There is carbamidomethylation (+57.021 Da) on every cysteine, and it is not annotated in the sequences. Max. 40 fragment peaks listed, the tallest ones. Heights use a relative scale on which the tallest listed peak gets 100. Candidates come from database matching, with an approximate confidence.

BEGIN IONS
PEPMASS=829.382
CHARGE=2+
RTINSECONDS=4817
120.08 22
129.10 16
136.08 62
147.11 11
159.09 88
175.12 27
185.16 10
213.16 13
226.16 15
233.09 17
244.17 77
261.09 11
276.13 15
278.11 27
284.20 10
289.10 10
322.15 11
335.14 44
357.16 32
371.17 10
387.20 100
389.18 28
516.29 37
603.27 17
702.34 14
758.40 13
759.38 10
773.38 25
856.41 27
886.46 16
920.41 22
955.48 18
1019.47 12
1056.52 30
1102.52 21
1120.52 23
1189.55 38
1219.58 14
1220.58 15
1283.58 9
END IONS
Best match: STWYTVM(ox)AVTDPDR
Confidence: almost certain, 99%
Modified residues: oxidation on M7 | Chemical formula: C72H108N18O25S | Calculated mass: 1656.7454 Da | Intensity explained: 55% | Cleavages seen: 9 of 13 | From protein: Probable acyl-CoA dehydrogenase FadE25 (fadE25, P9WQG1) | Position in protein: 172-185 | Species: Mycobacterium tuberculosis | Observed mass: 1656.749 Da | Order taken from the database: S1-W3, T10-D11, P12-D13
Fragment ions: [(136.08, "imm Y"), (159.09, "imm W"), (175.12, "y1"), (357.16, "b3-H2O"), (387.20, "y3"), (603.27, "y5"), (702.34, "y6"), (773.38, "y7"), (856.41, "y8-CH4SO"), (920.41, "y8"), (955.48, "y9-CH4SO"), (1019.47, "y9"), (1056.52, "y10-CH4SO"), (1102.52, "y10-H2O"), (1120.52, "y10"), (1219.58, "y11-CH4SO"), (1220.58, "y11-CH4SO iso1"), (1283.58, "y11")]

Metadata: Sample from Mycobacterium tuberculosis H37Rv. The proteins were cleaved with trypsin. Instrument used: Orbitrap Eclipse.